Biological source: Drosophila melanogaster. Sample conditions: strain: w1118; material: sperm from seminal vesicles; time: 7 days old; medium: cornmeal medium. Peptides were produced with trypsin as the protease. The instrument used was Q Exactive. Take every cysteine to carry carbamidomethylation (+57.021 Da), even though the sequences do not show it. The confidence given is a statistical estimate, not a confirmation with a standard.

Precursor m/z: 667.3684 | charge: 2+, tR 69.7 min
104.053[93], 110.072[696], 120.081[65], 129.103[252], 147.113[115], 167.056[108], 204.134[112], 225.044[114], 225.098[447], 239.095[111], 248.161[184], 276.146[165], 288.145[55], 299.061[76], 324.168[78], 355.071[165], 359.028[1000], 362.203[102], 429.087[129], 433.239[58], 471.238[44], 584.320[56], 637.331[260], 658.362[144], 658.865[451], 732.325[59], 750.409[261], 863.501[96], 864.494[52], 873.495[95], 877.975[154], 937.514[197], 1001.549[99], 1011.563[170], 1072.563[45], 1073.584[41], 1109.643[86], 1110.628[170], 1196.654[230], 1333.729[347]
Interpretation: HSVFIIGFAGTGK (prob. 99%)
Calculated monoisotopic mass: 1332.7190 Da; Precursor mass error: +2.4 ppm; Matched intensity: 48%; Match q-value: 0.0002; Protein match: Male fertility factor kl5 (kl-5, Q5LJN5); Residues whose order the peaks leave open: G7-F8, G10-T11
Peak identities:
110.072  imm. H
225.098  b2
1333.729  prec
750.409  y8
637.331  y7
129.103  y1-H2O
1196.654  y12
658.362  prec-H2O(2+)
147.113  y1
204.134  y2
362.203  y4
863.501  y9
1109.643  y11
324.168  b3
120.081  imm. F
433.239  y5
584.320  b5
471.238  b4